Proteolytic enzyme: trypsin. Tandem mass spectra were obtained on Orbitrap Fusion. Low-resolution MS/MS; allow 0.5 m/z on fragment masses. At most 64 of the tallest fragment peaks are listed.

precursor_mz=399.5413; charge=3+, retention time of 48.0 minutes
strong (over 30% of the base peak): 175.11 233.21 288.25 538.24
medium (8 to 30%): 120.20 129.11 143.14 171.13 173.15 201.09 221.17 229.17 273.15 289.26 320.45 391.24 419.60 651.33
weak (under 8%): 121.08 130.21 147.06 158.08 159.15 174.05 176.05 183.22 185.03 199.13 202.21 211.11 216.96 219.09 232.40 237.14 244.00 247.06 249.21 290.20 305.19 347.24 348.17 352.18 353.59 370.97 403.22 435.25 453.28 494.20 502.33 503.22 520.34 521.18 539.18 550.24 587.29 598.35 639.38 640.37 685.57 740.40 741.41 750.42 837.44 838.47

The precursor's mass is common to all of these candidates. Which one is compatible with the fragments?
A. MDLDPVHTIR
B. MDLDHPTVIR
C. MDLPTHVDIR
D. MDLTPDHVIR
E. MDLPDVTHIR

Final answer: C, MDLPTHVDIR. In terms of matched b and y ions, the counts are 5 for A, 5 for B, 13 for C, 7 for D and 7 for E.

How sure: 99%
Marked peaks:
175.11  y1
288.25  y2
403.22  y3
502.33  y4
639.38  y5
320.45  y5 2+
740.40  y6
837.44  y7
419.60  y7 2+
247.06  b2
348.17  b6 2+
158.08  y1-NH3
219.09  a2
229.17  b2-H2O or b4 2+
640.37  y5 M+1
838.47  y7 M+1